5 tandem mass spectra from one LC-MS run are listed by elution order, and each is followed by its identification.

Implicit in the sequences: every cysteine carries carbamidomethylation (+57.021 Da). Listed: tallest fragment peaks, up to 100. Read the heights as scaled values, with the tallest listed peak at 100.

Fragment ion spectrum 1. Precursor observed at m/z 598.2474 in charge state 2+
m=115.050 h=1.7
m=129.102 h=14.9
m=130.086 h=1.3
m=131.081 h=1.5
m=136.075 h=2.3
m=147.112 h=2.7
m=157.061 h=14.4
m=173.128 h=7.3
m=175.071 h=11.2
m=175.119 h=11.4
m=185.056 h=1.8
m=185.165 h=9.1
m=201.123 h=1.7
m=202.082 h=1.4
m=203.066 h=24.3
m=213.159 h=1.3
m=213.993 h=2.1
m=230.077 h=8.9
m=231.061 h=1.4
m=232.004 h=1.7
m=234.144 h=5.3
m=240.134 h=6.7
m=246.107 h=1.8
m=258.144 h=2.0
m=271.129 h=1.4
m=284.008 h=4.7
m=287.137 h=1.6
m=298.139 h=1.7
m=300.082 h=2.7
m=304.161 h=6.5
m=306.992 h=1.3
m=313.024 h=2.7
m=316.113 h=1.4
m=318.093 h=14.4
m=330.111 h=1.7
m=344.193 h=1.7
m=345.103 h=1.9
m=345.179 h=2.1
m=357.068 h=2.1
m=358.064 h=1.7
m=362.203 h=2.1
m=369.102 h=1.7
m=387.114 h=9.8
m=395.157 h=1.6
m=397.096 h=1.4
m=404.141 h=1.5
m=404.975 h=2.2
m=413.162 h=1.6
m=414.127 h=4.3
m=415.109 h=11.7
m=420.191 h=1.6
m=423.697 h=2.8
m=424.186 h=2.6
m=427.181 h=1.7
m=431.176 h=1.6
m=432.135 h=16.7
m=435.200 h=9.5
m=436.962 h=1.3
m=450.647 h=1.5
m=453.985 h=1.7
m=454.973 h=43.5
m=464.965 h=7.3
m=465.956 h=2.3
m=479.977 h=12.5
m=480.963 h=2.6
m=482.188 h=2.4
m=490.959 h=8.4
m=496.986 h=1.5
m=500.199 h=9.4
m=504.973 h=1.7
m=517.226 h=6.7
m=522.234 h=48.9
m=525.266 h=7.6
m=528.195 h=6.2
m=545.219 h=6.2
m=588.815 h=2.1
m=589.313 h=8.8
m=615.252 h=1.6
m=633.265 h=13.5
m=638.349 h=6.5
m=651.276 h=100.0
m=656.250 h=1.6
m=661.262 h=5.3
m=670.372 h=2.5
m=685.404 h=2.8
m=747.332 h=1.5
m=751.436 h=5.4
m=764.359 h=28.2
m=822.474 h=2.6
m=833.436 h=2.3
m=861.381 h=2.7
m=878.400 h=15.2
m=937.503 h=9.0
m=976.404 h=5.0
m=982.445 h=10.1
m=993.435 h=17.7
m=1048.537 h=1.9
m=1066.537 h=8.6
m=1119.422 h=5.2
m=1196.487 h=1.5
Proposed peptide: SDDNIESMER (almost certain)
Matched peaks: 175.12 -> y1, 304.16 -> y2, 435.20 -> y3, 522.23 -> y4, 651.28 -> y5, 764.36 -> y6, 878.40 -> y7, 993.44 -> y8, 203.07 -> b2, 318.09 -> b3, 432.14 -> b4, 545.22 -> b5, 287.14 -> y2-NH3, 633.27 -> y5-H2O, 747.33 -> y6-NH3, 861.38 -> y7-NH3, 976.40 -> y8-NH3, 185.06 -> b2-H2O, 300.08 -> b3-H2O, 414.13 -> b4-H2O, 415.11 -> b4-NH3, 528.20 -> b5-NH3, 656.25 -> b6-H2O, 175.07 -> a2, 404.14 -> a4, 517.23 -> a5, 202.08 -> int. DN-CO, 230.08 -> int. DN, 231.06 -> int. DD, 345.10 -> int. DDN

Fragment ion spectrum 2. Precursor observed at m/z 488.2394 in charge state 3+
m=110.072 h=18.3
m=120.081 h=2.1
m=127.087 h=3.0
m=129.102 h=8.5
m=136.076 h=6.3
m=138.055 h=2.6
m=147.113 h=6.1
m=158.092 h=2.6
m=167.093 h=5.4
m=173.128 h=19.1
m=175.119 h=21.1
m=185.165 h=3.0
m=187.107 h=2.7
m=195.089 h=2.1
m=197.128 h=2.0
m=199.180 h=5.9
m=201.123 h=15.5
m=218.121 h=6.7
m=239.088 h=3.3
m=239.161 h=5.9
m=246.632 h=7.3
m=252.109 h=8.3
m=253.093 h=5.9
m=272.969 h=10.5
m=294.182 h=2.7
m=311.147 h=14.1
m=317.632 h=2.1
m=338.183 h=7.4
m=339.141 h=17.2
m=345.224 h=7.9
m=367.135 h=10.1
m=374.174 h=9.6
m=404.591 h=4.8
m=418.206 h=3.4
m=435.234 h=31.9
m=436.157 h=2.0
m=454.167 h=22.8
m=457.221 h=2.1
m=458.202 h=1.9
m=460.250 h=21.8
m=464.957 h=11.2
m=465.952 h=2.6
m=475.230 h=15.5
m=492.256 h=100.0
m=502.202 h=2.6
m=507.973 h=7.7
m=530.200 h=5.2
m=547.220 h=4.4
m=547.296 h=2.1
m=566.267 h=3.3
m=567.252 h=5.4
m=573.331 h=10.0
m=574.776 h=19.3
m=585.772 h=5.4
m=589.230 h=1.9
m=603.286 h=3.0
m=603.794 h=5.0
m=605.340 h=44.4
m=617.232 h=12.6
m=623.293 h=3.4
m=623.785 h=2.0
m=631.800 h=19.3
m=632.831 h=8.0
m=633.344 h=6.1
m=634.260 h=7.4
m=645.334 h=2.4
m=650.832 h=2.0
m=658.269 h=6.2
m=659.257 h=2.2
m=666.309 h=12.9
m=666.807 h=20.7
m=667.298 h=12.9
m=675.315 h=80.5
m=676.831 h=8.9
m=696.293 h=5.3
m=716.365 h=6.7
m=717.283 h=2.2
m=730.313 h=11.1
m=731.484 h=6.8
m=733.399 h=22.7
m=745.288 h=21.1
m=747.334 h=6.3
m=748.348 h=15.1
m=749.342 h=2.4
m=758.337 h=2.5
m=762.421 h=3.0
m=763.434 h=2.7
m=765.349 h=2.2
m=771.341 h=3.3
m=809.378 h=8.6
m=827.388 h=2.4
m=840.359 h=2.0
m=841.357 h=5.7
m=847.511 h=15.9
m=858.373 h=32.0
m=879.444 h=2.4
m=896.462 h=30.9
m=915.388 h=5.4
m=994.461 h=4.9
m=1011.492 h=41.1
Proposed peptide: ISGGHDYQIGPYR (almost certain)
Matched peaks: 175.12 -> y1, 338.18 -> y2, 435.23 -> y3, 218.12 -> y3++, 492.26 -> y4, 246.63 -> y4++, 605.34 -> y5, 733.40 -> y6, 896.46 -> y7, 1011.49 -> y8, 574.78 -> y9++, 603.29 -> y10++, 631.80 -> y11++, 675.32 -> y12++, 201.12 -> b2, 567.25 -> b6, 730.31 -> b7, 858.37 -> b8, 158.09 -> y1-NH3, 418.21 -> y3-NH3, 475.23 -> y4-NH3, 716.37 -> y6-NH3, 994.46 -> y8-NH3, 566.27 -> y9-NH3++, 666.31 -> y12-H2O++, 666.81 -> y12-NH3++, 840.36 -> b8-H2O, 173.13 -> a2, 167.09 -> int. GH-CO, 195.09 -> int. GH, 252.11 -> int. GGH, 253.09 -> int. HD, 339.14 -> int. SGGH, 367.14 -> int. GGHD, 110.07 -> H immonium, 136.08 -> Y immonium

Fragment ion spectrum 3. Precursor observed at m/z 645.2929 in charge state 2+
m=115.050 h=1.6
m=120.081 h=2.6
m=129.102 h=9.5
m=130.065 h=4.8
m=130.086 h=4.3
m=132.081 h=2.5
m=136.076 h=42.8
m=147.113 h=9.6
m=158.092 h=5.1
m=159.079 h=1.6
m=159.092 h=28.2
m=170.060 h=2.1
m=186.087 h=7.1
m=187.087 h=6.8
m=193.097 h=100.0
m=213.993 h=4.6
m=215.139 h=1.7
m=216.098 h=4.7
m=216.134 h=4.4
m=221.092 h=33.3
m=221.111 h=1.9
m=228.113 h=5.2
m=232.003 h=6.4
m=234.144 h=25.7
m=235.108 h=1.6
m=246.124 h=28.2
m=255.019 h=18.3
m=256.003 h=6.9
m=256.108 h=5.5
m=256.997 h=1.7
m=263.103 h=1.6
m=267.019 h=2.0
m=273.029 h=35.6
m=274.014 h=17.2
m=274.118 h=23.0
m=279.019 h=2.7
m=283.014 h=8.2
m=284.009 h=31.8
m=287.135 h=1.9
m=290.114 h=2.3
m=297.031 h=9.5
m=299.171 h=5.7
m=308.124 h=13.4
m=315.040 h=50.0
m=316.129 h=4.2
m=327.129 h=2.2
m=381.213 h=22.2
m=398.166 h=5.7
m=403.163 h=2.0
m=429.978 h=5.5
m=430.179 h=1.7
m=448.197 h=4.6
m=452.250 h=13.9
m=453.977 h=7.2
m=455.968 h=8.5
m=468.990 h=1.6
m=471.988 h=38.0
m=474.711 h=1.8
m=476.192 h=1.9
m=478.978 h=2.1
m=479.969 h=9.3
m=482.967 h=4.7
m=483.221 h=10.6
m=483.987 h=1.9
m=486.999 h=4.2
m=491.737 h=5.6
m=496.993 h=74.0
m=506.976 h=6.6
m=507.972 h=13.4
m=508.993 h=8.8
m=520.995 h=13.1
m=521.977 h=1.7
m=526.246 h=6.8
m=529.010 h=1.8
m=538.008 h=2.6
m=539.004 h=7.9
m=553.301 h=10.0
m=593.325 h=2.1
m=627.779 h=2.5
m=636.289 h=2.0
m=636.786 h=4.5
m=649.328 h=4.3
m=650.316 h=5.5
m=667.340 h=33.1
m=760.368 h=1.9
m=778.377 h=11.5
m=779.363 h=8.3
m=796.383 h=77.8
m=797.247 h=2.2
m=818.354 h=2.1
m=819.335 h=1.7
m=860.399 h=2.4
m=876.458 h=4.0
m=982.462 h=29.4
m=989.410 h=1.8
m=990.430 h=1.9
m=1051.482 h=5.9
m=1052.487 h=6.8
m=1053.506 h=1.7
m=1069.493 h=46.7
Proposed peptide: GYSWENTAFSK (almost certain)
Matched peaks: 147.11 -> y1, 234.14 -> y2, 381.21 -> y3, 452.25 -> y4, 553.30 -> y5, 667.34 -> y6, 796.38 -> y7, 982.46 -> y8, 491.74 -> y8++, 1069.49 -> y9, 221.09 -> b2, 308.12 -> b3, 129.10 -> y1-H2O, 130.09 -> y1-NH3, 216.13 -> y2-H2O, 649.33 -> y6-H2O, 650.32 -> y6-NH3, 778.38 -> y7-H2O, 779.36 -> y7-NH3, 483.22 -> y8-NH3++, 1051.48 -> y9-H2O, 526.25 -> y9-H2O++, 290.11 -> b3-H2O, 476.19 -> b4-H2O, 193.10 -> a2, 636.29 -> precursor-H2O++, 636.79 -> precursor-NH3++, 216.10 -> int. NT, 235.11 -> int. FS, 246.12 -> int. SW-CO, 256.11 -> int. SW-H2O, 274.12 -> int. SW, 287.14 -> int. NTA, 316.13 -> int. WE, 403.16 -> int. SWE, 120.08 -> F immonium, 136.08 -> Y immonium, 159.09 -> W immonium, 1052.49 -> y9-H2O isotope

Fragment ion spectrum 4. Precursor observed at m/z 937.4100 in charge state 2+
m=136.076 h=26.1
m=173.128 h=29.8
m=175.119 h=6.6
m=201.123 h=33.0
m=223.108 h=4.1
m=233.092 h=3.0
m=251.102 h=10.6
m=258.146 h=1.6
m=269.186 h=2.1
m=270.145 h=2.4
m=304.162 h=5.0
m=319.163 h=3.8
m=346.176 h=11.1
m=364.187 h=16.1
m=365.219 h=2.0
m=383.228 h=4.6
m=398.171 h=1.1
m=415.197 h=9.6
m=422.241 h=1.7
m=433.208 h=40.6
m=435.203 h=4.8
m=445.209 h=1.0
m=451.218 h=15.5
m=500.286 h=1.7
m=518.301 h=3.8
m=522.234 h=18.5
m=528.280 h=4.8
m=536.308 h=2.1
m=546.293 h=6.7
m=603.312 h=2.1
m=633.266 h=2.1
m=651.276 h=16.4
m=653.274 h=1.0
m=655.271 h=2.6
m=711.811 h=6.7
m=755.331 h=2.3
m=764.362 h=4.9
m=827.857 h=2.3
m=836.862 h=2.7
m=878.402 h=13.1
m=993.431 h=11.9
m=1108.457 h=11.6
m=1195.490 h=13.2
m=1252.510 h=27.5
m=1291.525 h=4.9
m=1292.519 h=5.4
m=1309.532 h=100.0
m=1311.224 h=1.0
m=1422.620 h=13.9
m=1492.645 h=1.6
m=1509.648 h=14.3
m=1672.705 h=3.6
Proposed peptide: SIYSIGGSDDNIESMER at M+1 (highly likely)
Matched peaks: 175.12 -> y1, 304.16 -> y2, 435.20 -> y3, 522.23 -> y4, 651.28 -> y5, 764.36 -> y6, 878.40 -> y7, 993.43 -> y8, 1108.46 -> y9, 1195.49 -> y10, 1252.51 -> y11, 1309.53 -> y12, 655.27 -> y12++, 1422.62 -> y13, 711.81 -> y13++, 1509.65 -> y14, 755.33 -> y14++, 1672.71 -> y15, 836.86 -> y15++, 201.12 -> b2, 364.19 -> b3, 451.22 -> b4, 633.27 -> y5-H2O, 1291.53 -> y12-H2O, 827.86 -> y15-H2O++, 346.18 -> b3-H2O, 433.21 -> b4-H2O, 546.29 -> b5-H2O, 603.31 -> b6-H2O, 173.13 -> a2, 223.11 -> int. YS-CO, 233.09 -> int. YS-H2O, 251.10 -> int. YS, 258.15 -> int. SIG, 136.08 -> Y immonium, 1292.52 -> y12-H2O isotope

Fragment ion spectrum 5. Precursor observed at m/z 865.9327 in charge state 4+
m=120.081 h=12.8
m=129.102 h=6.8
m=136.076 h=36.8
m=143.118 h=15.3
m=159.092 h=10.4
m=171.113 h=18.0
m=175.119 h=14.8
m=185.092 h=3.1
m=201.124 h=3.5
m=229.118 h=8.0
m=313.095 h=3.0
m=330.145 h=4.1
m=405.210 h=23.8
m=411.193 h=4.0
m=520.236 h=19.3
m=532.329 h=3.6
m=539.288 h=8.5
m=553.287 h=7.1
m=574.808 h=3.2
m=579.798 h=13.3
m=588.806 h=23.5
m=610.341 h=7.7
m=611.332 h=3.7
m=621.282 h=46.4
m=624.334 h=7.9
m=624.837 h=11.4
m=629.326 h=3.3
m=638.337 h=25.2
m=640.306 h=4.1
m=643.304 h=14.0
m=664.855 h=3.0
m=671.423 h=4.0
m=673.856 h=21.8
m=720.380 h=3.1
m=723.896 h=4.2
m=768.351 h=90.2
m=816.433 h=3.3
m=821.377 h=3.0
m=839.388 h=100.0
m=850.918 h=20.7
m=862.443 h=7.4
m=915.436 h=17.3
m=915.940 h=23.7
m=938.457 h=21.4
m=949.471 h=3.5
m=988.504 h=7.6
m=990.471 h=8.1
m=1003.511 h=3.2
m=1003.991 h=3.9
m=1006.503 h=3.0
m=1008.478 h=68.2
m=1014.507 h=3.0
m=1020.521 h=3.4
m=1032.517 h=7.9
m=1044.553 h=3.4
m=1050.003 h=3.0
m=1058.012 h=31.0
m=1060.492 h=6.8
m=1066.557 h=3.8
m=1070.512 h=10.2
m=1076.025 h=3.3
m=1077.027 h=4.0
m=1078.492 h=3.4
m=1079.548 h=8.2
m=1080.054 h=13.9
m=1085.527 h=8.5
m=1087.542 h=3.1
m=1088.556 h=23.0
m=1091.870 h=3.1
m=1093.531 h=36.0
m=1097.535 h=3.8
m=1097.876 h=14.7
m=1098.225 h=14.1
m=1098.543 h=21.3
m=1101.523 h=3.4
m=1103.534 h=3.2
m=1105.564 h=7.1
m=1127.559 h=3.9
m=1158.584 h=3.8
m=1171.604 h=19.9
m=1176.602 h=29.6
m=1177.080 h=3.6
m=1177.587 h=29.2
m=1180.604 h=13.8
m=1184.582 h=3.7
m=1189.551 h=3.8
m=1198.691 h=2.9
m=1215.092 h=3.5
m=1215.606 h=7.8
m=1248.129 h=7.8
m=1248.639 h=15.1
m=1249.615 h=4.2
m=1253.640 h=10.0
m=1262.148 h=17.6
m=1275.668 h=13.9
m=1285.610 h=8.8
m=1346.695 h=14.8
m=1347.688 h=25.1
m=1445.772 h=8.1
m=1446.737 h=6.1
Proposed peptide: VAPLLHANSESGVAVWEGRIYILGGYSWEN[Deamidated]TA (highly likely)
Matched peaks: 850.92 -> y15++, 915.44 -> y16++, 1008.48 -> y17++, 1058.01 -> y18++, 1093.53 -> y19++, 1215.09 -> y22++, 1097.54 -> y30+++, 171.11 -> b2, 1176.60 -> b12, 588.81 -> b12++, 1275.67 -> b13, 638.34 -> b13++, 1346.70 -> b14, 673.86 -> b14++, 1445.77 -> b15, 816.43 -> b16++, 1158.58 -> b12-H2O, 579.80 -> b12-H2O++, 629.33 -> b13-H2O++, 664.86 -> b14-H2O++, 143.12 -> a2, 136.08 -> Y immonium, 159.09 -> W immonium, 915.94 -> y16++ isotope

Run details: Sample origin: Homo sapiens. Fragmentation was carried out by HCD.